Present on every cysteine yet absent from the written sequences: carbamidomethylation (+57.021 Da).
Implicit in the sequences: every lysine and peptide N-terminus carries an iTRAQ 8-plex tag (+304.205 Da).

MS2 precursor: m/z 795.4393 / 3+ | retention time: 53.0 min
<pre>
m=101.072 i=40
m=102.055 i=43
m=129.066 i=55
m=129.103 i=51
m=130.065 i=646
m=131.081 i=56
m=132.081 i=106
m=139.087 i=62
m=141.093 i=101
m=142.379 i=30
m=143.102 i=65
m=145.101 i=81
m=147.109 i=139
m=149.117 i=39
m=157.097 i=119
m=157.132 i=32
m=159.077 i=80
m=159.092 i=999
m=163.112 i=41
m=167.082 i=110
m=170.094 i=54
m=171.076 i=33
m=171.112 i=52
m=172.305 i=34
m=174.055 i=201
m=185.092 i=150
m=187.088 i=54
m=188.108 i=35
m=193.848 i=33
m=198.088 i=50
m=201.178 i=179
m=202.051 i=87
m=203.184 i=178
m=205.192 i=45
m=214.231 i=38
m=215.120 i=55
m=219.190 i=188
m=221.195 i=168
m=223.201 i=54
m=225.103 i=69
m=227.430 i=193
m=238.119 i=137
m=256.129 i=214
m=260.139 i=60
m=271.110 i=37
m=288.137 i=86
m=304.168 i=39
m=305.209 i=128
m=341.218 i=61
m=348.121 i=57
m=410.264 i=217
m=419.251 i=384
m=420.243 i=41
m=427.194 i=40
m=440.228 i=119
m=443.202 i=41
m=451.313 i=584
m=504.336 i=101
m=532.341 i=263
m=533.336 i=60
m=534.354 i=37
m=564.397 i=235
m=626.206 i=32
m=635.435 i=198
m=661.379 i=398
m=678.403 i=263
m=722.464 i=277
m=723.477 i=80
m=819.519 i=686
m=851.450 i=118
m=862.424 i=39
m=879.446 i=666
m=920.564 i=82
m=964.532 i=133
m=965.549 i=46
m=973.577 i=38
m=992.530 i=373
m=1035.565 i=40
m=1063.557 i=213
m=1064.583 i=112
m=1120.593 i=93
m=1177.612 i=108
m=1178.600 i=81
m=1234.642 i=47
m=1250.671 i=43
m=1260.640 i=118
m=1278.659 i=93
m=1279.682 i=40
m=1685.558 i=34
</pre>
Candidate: NLEW(diox)IAGGTWTPSALK
Probability correct: 90%
Modifications: dioxidation on W4
Elemental formula: C95[13C]14H170N26[15N]2O31
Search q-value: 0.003
Taxon: Capra hircus
Order not shown by the fragments: none
Assignments: 101.072 (internal AG-CO), 102.055 (immonium E), 129.066 (internal AG), 131.081 (internal GT-CO), 157.097 (internal PS-CO), 159.077 (internal GT), 159.092 (immonium W), 167.082 (internal PS-H2O), 185.092 (internal PS), 238.119 (internal PSA-H2O), 256.129 (internal PSA), 305.209 (whole tag), 410.264 (y(5)++), 419.251 (b(1)), 451.313 (y(1)), 504.336 (a(2)), 532.341 (b(2)), 564.397 (y(2)), 635.435 (y(3)), 661.379 (b(3)), 722.464 (y(4)), 819.519 (y(5)), 851.450 (a(4)), 862.424 (b(4)-NH3), 879.446 (b(4)), 920.564 (y(6)), 964.532 (a(5)), 992.530 (b(5)), 1035.565 (a(6)), 1063.557 (b(6)), 1120.593 (b(7)), 1177.612 (b(8)), 1260.640 (b(9)-H2O), 1278.659 (b(9))

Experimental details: In terms of species, the sample is from Capra hircus. Sample details: strain: Anhui white goat; material: ovary; itraq mix: prepubertal and pubertal ovaries. Proteolysis: trypsin. The mass spectrometer used for acquisition was Q Exactive HF.